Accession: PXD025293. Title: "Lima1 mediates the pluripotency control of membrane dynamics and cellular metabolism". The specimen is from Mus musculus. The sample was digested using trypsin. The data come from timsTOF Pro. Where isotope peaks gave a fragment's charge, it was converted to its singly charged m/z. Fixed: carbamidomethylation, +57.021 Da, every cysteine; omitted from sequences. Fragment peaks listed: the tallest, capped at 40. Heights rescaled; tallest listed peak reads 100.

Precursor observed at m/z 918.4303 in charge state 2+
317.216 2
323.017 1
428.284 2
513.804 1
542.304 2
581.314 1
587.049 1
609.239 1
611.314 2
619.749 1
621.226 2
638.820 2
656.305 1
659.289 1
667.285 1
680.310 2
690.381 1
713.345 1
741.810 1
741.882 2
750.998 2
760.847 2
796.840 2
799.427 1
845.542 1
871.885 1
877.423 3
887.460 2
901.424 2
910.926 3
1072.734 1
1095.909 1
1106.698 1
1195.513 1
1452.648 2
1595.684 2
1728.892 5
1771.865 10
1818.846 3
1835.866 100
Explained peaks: 317.22 (y3 +AVK), 667.29 (b12(2+)), 609.24 (b11-NH3(2+)), 1835.87 (precursor)
Proposed peptides:
- CM(+15.99)M(+15.99)TLQGHTAAVWAVK (prob. 0.60)